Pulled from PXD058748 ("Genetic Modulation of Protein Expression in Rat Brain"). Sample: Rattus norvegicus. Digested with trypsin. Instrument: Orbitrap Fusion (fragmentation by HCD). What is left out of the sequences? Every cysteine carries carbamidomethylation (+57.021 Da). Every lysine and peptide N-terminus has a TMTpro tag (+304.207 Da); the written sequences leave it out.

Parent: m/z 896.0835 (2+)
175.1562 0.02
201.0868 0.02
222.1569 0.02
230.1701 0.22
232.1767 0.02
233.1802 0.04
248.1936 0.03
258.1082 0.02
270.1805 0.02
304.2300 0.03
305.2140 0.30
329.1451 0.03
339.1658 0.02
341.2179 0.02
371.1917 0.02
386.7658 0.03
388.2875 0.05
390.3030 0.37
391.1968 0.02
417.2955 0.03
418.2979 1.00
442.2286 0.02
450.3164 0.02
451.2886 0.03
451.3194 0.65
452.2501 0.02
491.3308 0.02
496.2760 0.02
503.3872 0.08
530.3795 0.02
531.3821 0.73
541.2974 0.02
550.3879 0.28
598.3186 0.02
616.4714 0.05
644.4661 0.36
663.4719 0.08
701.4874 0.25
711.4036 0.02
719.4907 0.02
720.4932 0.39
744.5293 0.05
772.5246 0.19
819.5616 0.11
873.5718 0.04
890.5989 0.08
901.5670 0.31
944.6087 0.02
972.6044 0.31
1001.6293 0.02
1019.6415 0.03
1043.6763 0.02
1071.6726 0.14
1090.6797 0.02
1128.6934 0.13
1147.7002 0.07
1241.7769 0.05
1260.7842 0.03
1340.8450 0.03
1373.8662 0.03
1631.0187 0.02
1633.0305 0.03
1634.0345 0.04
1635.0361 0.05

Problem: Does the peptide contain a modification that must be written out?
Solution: No, there is none to report.

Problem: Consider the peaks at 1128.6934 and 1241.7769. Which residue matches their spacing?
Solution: Difference 113.0835, in line with leucine or isoleucine (L/I) (residue mass 113.0841).

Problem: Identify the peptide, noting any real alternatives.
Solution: LLLGAEAVGLVK, probability 99%

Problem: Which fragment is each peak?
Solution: {"451.32": "y1 +K", "550.39": "y2 +V", "663.47": "y3 +L", "720.49": "y4 +G", "819.56": "y5 +V", "890.60": "y6 +A", "1019.64": "y7 +E", "1090.68": "y8 +A", "1147.70": "y9 +G", "1260.78": "y10 +L", "1373.87": "y11 +L", "418.30": "b1 +L", "531.38": "b2 +L", "644.47": "b3 +L", "701.49": "b4 +G", "772.52": "b5 +A", "901.57": "b6 +E", "972.60": "b7 +A", "1071.67": "b8 +V", "1128.69": "b9 +G", "1241.78": "b10 +L", "1340.85": "b11 +V", "873.57": "y6-NH3", "1001.63": "y7-H2O", "390.30": "a1", "503.39": "a2", "616.47": "a3", "744.53": "a5", "944.61": "a7", "1043.68": "a8", "201.09": "int AE", "258.11": "int GAE", "270.18": "int VGL", "329.15": "int GAEA", "341.22": "int AVGL", "371.19": "int LGAE", "305.21": "cleaved tag"}

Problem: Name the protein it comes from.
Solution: Anoctamin (Ano10, A0ABK0LE79), residues 235 to 246.

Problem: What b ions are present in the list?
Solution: b1, b2, b3, b4, b5, b6, b7, b8, b9, b10 and b11.

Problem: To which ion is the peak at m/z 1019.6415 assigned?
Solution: The signal at m/z 1019.6415 corresponds to y7, namely the last 7 residues (EAVGLVK), charge 1+.

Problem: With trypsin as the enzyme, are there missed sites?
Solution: None were missed.